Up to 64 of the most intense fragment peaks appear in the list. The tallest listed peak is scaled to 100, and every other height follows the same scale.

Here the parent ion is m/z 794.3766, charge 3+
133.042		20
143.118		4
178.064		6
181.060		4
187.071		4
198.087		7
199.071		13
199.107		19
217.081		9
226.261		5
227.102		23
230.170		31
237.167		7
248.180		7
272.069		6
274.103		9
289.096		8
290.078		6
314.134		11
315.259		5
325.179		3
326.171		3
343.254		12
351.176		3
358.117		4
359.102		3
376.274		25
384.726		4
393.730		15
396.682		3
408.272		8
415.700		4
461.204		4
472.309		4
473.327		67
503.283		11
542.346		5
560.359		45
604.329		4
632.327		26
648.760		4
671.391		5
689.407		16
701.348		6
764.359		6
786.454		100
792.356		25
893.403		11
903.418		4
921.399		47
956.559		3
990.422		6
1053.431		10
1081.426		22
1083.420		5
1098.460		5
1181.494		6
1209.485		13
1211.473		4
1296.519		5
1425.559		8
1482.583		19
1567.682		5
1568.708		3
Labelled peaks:
* 376.274 = y1 +K[+229.1629]
* 473.327 = y2 +P
* 237.167 = y2^2
* 560.359 = y3 +S
* 689.407 = y4 +E
* 786.454 = y5 +P
* 393.730 = y5^2
* 956.559 = y7 +GI
* 343.254 = b1 +[+229.1629]-I
* 503.283 = b2 +C[+57.0215]
* 632.327 = b3 +E
* 792.356 = b4 +C[+57.0215]
* 921.399 = b5 +E
* 1081.426 = b6 +C[+57.0215]
* 1209.485 = b7 +Q
* 1296.519 = b8 +S
* 1425.559 = b9 +E
* 1482.583 = b10 +G
* 542.346 = y3-H2O
* 671.391 = y4-H2O
* 384.726 = y5-H2O^2
* 315.259 = a1
* 604.329 = a3
* 764.359 = a4
* 893.403 = a5
* 1053.431 = a6
* 1181.494 = a7
* 187.071 = EG internal
* 199.071 = SE-H2O internal
* 199.107 = PE-CO internal
* 217.081 = SE internal
* 227.102 = PE internal
* 272.069 = C[+57.0215]E-H2O internal
* 274.103 = SEG internal
* 289.096 = C[+57.0215]Q internal
* 290.078 = C[+57.0215]E internal
* 314.134 = PES internal
* 133.042 = imm C(cam)
* 230.170 = whole tag
Proposed sequence: [+229.1629]-IC[+57.0215]EC[+57.0215]EC[+57.0215]QSEGIPESPK[+229.1629] - 0.99
Calculated monoisotopic mass: 2380.1115 Da
Mass error: -1.5 ppm
Cleavages seen: 15 of 15
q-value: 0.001

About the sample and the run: This one is from Homo sapiens. Proteins were cut into peptides with trypsin. Tandem mass spectra were obtained on Orbitrap Fusion by means of HCD fragmentation.